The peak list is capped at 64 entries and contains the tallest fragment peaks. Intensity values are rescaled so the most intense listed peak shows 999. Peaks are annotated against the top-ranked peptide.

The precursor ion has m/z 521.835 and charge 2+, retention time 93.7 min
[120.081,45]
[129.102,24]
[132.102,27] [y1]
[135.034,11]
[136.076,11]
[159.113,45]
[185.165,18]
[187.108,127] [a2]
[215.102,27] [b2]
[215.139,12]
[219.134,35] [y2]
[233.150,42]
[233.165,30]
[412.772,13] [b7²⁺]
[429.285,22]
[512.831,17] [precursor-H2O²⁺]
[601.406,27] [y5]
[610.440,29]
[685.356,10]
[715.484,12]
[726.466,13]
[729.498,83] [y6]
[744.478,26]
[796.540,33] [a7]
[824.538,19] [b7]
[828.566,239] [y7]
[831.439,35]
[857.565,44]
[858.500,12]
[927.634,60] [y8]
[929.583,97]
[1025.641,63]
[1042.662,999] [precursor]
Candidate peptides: {"DVVKRLLSL": 0.99}
Mods: none
Chemical formula: C47H87N13O13
Calculated monoisotopic mass: 1041.6546 Da
Backbone bonds with an ion: 6 of 8
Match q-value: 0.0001
Taxon: Homo sapiens
Precursor neutral mass: 1041.655 Da

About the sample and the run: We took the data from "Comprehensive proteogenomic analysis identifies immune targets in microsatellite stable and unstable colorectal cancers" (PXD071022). Organism(s): Homo sapiens. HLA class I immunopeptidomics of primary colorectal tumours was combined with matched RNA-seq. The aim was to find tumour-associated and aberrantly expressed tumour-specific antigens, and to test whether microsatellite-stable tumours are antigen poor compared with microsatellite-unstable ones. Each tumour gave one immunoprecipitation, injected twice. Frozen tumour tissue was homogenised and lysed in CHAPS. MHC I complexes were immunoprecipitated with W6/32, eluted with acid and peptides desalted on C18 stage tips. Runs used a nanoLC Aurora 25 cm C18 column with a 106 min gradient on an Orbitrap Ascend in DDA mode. Experimental condition: material: primary tumor tissue (colon); clinical group: colorectal adenocarcinoma; extract: HLA class I peptides (W6/32 immunoprecipitation). The peptides were measured without protease digestion. The experiment used Orbitrap Ascend as its mass spectrometer.